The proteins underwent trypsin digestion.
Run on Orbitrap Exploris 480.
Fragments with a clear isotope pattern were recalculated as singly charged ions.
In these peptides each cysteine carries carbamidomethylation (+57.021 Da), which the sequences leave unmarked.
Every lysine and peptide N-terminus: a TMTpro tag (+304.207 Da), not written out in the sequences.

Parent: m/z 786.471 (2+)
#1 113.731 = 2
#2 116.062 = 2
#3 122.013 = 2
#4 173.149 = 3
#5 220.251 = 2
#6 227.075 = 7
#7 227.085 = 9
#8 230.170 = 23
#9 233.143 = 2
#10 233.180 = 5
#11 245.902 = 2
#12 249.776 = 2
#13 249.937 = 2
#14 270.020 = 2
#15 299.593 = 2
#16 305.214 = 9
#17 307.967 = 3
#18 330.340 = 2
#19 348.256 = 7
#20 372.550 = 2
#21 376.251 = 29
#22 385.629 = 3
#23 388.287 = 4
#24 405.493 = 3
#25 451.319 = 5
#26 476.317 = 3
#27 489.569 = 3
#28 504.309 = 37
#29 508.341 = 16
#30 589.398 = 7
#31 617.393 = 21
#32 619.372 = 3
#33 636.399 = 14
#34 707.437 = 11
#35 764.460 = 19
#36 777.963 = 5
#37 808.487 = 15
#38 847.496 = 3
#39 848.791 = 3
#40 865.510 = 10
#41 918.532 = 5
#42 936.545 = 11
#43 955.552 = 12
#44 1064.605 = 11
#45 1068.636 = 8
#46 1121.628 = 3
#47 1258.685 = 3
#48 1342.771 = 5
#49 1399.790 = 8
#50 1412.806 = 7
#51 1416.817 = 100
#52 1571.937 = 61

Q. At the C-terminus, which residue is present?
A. That is lysine (K).

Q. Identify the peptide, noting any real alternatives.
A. AQIFTAQGK
Confidence: 99%

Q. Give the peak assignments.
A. 305.214 -> cleaved tag, 348.256 -> a1, 376.251 -> b1, 451.319 -> y1, 476.317 -> a2, 504.309 -> b2, 508.341 -> y2, 589.398 -> a3, 617.393 -> b3, 619.372 -> y3-NH3, 636.399 -> y3, 707.437 -> y4, 764.460 -> b4, 777.963 -> precursor-NH3++, 808.487 -> y5, 847.496 -> b5-H2O, 865.510 -> b5, 918.532 -> b6-H2O, 936.545 -> b6, 955.552 -> y6, 1064.605 -> b7, 1068.636 -> y7, 1121.628 -> b8, 1571.937 -> precursor

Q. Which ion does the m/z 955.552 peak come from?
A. m/z 955.552 = y6; the last 6 residues (FTAQGK), charge 1+.

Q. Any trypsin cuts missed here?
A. The peptide contains none.

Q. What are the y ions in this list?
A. y1, y2, y3, y4, y5, y6 and y7.

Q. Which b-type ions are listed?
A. b1, b2, b3, b4, b5, b6, b7 and b8.